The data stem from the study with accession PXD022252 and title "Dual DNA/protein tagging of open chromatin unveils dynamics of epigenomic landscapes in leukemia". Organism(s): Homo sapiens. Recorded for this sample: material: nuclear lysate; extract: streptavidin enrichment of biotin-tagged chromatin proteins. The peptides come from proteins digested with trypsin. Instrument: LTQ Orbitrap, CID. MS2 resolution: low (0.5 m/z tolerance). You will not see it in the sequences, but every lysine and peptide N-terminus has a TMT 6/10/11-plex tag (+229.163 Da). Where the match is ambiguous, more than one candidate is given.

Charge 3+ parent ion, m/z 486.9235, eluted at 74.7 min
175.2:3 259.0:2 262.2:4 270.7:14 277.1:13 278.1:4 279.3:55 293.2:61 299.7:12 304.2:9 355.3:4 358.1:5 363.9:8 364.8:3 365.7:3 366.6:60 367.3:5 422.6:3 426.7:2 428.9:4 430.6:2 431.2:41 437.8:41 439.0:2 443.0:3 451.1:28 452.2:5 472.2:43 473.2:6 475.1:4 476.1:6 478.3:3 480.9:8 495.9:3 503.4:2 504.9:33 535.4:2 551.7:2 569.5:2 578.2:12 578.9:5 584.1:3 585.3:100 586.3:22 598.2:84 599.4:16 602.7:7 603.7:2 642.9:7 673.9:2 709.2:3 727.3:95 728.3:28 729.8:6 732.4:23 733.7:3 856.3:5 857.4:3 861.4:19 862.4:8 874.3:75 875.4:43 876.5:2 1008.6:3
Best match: QNIFEFFER (prob. 99%)
PTMs: only the fixed ones | Monoisotopic mass: 1457.7506 Da | Intensity explained: 81% | Backbone bonds with an ion: 8 of 8 | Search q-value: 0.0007 | Protein: CCAAT/enhancer-binding protein zeta (CEBPZ, Q03701) | Residues: 164-172 | Organism: Homo sapiens | Precursor neutral mass: 1457.749 Da | Residues whose order the peaks leave open: none
Interpreted peaks: 293.2 = b3^2, 299.7 = y4^2, 304.2 = y2, 358.1 = b1, 363.9 = y5^2, 366.6 = b4^2, 431.2 = b5^2, 437.8 = y6^2, 451.1 = y3, 452.2 = y3 isotope, 472.2 = b2, 473.2 = b2 isotope, 504.9 = b6^2, 578.2 = b7^2, 585.3 = b3, 586.3 = b3 isotope, 598.2 = y4, 642.9 = b8^2, 709.2 = y5-H2O, 727.3 = y5, 728.3 = y5 isotope, 732.4 = b4, 861.4 = b5, 862.4 = b5 isotope, 874.3 = y6, 875.4 = y6 isotope, 1008.6 = b6